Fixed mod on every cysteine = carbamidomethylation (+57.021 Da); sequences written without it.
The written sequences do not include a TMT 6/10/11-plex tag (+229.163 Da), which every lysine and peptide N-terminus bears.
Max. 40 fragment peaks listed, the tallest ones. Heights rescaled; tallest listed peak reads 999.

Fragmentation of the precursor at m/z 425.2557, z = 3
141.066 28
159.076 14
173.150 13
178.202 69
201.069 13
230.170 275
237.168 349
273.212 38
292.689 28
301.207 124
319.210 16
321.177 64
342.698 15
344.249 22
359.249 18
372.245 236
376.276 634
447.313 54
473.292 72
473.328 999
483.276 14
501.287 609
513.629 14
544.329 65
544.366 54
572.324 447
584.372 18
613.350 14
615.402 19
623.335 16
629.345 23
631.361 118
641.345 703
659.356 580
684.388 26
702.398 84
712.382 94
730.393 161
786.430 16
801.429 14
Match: AQPSTSPK
Estimated confidence: strong
Modified residues: only the fixed ones
Formula: C50[13C]8H98N12[15N]2O17
Calculated mass: 1272.7443 Da
Explained intensity: 40%
Cleavages seen: 4 of 7
Residues whose order the peaks leave open: Q2-S4, T5-S6
Fragment assignments:
y2+: 473.328
y1+: 376.276
y2++: 237.168
whole tag: 230.170
b1+: 301.207
a1+: 273.212
y1-NH3+: 359.249
b4+: 613.350
b6+: 801.429

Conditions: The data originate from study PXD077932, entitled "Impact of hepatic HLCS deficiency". Sampled organism(s): Mus musculus. Recorded for this sample: run type: fraction series; material: liver; genotype: Hlcs floxed; time: 24 h fasted; tmt mix: eGFP-injected control and iCre-injected Hlcs liver knockout; fraction: 16. Protease for the digest: trypsin. Fragmentation by HCD; spectra measured on Orbitrap Fusion Lumos.